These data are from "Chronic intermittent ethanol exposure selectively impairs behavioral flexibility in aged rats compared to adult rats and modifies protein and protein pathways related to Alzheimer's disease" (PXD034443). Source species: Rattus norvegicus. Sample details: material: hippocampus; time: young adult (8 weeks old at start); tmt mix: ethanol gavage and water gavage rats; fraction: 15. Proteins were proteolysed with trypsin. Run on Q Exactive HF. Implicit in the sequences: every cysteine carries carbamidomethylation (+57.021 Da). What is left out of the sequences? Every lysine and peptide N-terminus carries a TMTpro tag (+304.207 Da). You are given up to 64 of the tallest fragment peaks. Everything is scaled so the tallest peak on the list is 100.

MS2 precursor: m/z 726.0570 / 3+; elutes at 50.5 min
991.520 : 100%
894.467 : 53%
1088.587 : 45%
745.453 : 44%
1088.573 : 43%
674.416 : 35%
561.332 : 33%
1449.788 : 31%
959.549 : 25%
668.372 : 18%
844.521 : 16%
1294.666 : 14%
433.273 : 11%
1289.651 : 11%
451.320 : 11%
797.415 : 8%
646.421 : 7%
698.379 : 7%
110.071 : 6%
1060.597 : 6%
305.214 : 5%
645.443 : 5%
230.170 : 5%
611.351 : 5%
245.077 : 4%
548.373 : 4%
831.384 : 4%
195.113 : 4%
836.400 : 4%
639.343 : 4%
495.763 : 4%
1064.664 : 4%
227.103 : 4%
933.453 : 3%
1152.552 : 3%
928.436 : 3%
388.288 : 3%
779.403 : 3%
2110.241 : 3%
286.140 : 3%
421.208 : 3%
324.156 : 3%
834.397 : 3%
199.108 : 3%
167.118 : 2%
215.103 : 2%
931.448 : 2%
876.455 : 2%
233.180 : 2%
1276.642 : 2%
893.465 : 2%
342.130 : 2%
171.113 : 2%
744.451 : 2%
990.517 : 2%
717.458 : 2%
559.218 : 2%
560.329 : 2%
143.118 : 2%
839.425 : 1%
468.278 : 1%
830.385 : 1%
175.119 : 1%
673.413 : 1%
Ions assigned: {"451.320": "y1", "611.351": "y2", "668.372": "y3", "797.415": "y4", "894.467": "y5", "991.520": "y6", "1088.573": "y7", "433.273": "b1", "561.332": "b2", "674.416": "b3", "745.453": "b4", "844.521": "b5", "959.549": "b6", "1088.587": "b7", "779.403": "y4-H2O", "876.455": "y5-H2O", "646.421": "a3", "717.458": "a4", "1060.597": "a7", "143.118": "AV-CO internal", "167.118": "PP-CO internal", "171.113": "AV internal", "195.113": "PP internal", "199.108": "EP-CO internal", "215.103": "VD internal", "227.103": "EP internal", "245.077": "DE internal", "286.140": "AVD internal", "324.156": "EPP internal", "342.130": "DEP internal", "421.208": "EPPP internal", "305.214": "tag ion"}
Leading candidate: QQIAVDEPPPEGCK
Confidence in the match: 99%
PTMs: only the fixed ones; Precursor error: +0.0 ppm; Measured neutral mass: 2175.149 Da; Specificity: one end was not made by the enzyme; Stretches of unproven order: none